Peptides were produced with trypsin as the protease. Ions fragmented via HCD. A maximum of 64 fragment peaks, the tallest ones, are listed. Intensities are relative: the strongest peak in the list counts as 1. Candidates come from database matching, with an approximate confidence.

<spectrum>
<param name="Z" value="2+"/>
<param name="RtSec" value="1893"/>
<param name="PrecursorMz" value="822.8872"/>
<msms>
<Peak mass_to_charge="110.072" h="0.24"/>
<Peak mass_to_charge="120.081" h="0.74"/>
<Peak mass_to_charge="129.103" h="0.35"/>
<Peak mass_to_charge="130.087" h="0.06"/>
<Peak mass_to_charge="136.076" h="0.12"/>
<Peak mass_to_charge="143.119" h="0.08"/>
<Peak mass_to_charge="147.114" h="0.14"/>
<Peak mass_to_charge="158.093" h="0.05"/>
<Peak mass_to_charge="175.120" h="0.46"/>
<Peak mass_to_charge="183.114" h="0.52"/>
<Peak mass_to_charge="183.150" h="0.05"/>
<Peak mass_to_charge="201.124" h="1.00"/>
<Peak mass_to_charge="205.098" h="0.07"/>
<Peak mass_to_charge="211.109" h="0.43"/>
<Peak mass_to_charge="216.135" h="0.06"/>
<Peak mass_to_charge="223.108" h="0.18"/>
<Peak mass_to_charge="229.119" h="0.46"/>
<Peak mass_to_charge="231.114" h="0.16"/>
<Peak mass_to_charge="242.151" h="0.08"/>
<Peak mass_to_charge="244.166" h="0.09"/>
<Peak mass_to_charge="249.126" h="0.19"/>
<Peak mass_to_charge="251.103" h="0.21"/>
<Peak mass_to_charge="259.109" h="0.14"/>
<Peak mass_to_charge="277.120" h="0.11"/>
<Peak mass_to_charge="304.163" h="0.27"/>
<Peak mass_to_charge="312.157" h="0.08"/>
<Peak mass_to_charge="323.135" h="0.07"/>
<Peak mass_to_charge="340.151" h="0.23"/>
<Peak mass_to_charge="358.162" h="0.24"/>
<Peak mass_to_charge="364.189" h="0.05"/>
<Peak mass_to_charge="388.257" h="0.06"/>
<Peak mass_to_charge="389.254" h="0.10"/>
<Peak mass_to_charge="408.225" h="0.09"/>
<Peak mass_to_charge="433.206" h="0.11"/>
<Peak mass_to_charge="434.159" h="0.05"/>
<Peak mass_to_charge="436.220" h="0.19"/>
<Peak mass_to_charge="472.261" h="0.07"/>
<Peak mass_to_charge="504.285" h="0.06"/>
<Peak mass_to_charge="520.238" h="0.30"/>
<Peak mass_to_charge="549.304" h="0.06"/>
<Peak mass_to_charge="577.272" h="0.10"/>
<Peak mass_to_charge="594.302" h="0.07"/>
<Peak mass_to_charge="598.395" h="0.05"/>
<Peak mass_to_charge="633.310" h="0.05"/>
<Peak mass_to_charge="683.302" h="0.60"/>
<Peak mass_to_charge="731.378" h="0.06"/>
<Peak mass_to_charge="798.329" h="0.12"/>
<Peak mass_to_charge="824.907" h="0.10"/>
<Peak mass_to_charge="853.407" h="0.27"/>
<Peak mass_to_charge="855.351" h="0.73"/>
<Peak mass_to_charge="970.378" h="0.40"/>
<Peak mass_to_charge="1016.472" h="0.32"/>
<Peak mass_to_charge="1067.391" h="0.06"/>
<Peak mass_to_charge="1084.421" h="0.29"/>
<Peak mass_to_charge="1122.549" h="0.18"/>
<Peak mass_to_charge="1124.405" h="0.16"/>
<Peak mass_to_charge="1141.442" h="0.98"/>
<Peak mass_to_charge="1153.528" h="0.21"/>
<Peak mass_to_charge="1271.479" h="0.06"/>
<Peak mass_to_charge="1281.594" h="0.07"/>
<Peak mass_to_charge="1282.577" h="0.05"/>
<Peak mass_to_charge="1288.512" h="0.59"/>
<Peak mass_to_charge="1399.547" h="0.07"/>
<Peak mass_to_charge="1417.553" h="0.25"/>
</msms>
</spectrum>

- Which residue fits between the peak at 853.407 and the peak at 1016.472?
  The observed gap, 163.065, agrees with the residue mass of tyrosine (Y), 163.063.

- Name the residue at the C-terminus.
  Arginine, symbol R.

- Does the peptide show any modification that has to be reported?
  No modification to report.

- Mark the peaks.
  - y1, 175.120
- y3, 389.254
- y4, 504.285
- y7, 853.407
- y8, 1016.472
- y9, 1153.528
- y9²⁺, 577.272
- y10, 1281.594
- b2, 251.103
- b3, 364.189
- y1-NH3, 158.093
- a2, 223.108
- immonium H, 110.072
- immonium Y, 136.076

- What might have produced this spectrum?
  SYLQHYGYEDTLR (confidence 99%)
Likely co-fragmented peptide: EVEFGNDGDYSEER, 2+, precursor 823.34. Ions: b2 229.119, y2 304.163, b3 358.162, y3 433.206, y4 520.238, y5 683.302, y6 798.329, y7 855.351, y8 970.378, y9 1084.421, y10 1141.442, y11 1288.512, y12 1417.553